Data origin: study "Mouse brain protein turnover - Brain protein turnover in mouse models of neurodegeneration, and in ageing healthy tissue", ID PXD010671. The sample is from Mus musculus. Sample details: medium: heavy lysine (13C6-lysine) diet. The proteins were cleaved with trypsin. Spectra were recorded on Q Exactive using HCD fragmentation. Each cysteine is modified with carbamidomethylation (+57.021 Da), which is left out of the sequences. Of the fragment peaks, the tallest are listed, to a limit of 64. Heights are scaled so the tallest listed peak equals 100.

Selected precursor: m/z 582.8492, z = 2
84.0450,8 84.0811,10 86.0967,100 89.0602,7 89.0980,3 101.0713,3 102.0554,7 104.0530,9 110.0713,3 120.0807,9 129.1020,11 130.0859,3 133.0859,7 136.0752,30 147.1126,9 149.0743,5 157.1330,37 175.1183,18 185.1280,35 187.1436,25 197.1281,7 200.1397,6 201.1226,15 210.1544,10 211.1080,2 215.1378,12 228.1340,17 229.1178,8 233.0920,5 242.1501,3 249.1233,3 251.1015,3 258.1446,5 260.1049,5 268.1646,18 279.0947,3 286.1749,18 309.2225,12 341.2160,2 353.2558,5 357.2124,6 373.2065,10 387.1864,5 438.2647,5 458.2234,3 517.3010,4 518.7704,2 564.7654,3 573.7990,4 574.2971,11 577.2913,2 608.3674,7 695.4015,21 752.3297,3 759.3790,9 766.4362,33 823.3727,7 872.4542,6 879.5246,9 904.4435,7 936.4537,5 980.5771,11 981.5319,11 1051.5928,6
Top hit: IATLASGLEVGK[Label:13C(6)] 99%
Mods: a heavy SILAC label on K12; Molecular formula: C45[13C]6H91N13O17; Precursor mass error: -1.6 ppm; Bond coverage: 9 of 11; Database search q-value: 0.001; Protein: Sodium/potassium-transporting ATPase subunit alpha-3 (Atp1a3, Q6PIC6); Position in protein: 260-271; Measured neutral mass: 1163.684 Da; Order taken from the database: G7-L8, G11-K12
Peaks accounted for: {"210.1544": "y(2)", "309.2225": "y(3)", "438.2647": "y(4)", "608.3674": "y(6)", "695.4015": "y(7)", "766.4362": "y(8)", "879.5246": "y(9)", "980.5771": "y(10)", "1051.5928": "y(11)", "185.1280": "b(2)", "286.1749": "b(3)", "517.3010": "y(11)-H2O^2+", "268.1646": "b(3)-H2O", "157.1330": "a(2)", "187.1436": "int(TL-CO)", "197.1281": "int(TL-H2O)", "201.1226": "int(EV-CO)", "211.1080": "int(EV-H2O)", "215.1378": "int(TL)", "229.1178": "int(EV)", "258.1446": "int(SGL)", "357.2124": "int(ATLA)", "373.2065": "int(TLAS)", "387.1864": "int(SGLE)", "84.0450": "Imm-E-H2O", "86.0967": "Imm-L/I", "102.0554": "Imm-E"}